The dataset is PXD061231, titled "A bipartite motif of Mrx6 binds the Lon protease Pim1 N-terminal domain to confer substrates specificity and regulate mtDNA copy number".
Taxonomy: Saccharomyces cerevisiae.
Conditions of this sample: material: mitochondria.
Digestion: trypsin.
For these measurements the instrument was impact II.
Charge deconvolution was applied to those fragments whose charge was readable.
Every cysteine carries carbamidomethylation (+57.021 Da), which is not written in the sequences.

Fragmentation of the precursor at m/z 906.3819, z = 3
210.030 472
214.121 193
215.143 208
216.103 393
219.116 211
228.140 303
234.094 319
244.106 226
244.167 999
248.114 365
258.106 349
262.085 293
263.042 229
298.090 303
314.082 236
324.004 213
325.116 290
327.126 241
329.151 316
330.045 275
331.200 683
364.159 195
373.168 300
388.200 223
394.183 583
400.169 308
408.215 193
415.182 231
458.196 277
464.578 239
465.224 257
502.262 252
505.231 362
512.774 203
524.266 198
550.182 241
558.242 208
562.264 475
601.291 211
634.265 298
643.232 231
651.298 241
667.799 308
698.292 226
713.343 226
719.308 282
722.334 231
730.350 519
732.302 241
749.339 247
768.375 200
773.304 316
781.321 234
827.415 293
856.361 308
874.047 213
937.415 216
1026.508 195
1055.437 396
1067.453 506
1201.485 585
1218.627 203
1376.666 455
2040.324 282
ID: SSWGGASTWASGGESNGAMSTWGGTGDR [60%]
Explained peaks: y10 at 1067.453, y6 at 562.264, y5 at 505.231, y3-H2O at 329.151, b4-H2O at 400.169